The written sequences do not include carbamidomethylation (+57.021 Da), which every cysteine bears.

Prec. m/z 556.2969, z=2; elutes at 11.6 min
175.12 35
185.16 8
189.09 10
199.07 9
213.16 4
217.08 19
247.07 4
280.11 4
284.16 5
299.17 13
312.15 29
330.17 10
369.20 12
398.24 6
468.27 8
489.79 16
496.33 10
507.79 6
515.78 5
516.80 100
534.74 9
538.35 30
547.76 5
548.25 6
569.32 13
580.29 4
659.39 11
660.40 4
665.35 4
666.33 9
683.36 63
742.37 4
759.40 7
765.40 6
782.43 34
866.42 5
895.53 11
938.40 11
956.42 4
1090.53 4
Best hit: DTLVNTVGHR
Match probability: 99%
Modified residues: none | Molecular formula: C46H78N16O16 | Monoisotopic mass: 1110.5782 Da | Explained intensity: 51% | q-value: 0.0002 | Neutral mass: 1110.579 Da | Order taken from the database: D1-T2, G8-H9
Identified fragments:
175.12 y1
185.16 int LV-CO
189.09 a2
199.07 b2-H2O
213.16 int LV
217.08 b2
312.15 b3-H2O
330.17 b3
369.20 y3
468.27 y4
569.32 y5
665.35 y6-H2O
666.33 y6-NH3
683.36 y6
765.40 y7-NH3
782.43 y7
895.53 y8

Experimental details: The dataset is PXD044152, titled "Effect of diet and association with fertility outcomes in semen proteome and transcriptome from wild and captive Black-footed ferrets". Material from Mustela nigripes was analysed. Conditions of this sample: material: semen (pooled by diet group); method: C18 nanoLC 60 min, Orbitrap Exploris 480, data-dependent acquisition. The digest was prepared with trypsin.